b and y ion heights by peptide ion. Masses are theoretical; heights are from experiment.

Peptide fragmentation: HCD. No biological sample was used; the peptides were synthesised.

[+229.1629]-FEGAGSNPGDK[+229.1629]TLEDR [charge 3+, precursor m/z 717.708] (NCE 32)
175.1190/666 y(1)
290.1459/500 y(2)
495.7927/999 y(6) 2+
506.2812/166 b(2)
630.3433/333 y(9) 2+
759.9013/166 b(11) 2+
823.4208/333 y(14) 2+
887.9421/166 y(15) 2+
892.4362/333 b(7)
931.4885/500 b(14) 2+
989.0019/833 b(15) 2+
989.4890/833 b(8)
1161.5374/333 b(10)

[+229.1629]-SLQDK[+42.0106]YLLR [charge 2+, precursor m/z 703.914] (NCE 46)
175.1190/999 y(1)
288.2030/140 y(2)
317.2022/509 b(1)
401.2871/100 y(3)
430.2863/260 b(2)
558.3448/230 b(3)
564.3504/80 y(4)
673.3718/829 b(4)
734.4559/579 y(5)
843.4774/360 b(5)
849.4829/50 y(6)
977.5414/50 y(7)
1006.5406/100 b(6)
1090.6255/40 y(8)

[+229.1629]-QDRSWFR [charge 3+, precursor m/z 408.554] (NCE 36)
120.0811/509 F immonium
175.1190/999 y(1)
315.1821/250 b(3) 2+
322.1874/420 y(2)
358.2288/210 b(1)
358.6981/100 b(4) 2+
376.2036/380 y(5) 2+
433.7170/60 y(6) 2+
451.7377/130 b(5) 2+
473.2557/460 b(2)
508.2667/320 y(3)
595.2987/430 y(4)

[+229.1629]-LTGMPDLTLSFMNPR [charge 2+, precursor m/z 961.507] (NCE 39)
175.1190/190 y(1)
272.1717/500 y(2)
343.2543/999 b(1)
386.2146/120 y(3)
444.3019/390 b(2)
501.3234/929 b(3)
517.2551/60 y(4)
632.3639/869 b(4)
664.3235/110 y(5)
751.3556/120 y(6)
844.4436/559 b(6)
864.4396/140 y(7)
957.5276/180 b(7)
965.4873/130 y(8)
1058.5753/190 b(8)
1078.5714/649 y(9)
1290.6511/539 y(11)
1478.7130/120 y(13)
1579.7607/160 y(14)

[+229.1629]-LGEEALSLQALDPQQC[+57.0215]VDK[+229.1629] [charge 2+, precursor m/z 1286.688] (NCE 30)
343.2543/50 b(1)
376.2757/280 y(1)
491.3027/70 y(2)
529.3184/50 b(3)
590.3711/10 y(3)
658.3609/100 b(4)
729.3980/100 b(5)
750.4017/60 y(4)
842.4821/210 b(6)
878.4603/50 y(5)
929.5141/120 b(7)
1006.5189/20 y(6)
1042.5981/120 b(8)
1103.5717/999 y(7)
1170.6567/160 b(9)
1218.5986/170 y(8)
1241.6938/150 b(10)
1331.6826/90 y(9)
1354.7780/120 b(11)
1402.7197/100 y(10)
1469.8049/500 b(12)
1530.7783/50 y(11)
1643.8624/30 y(12)
1694.9163/20 b(14)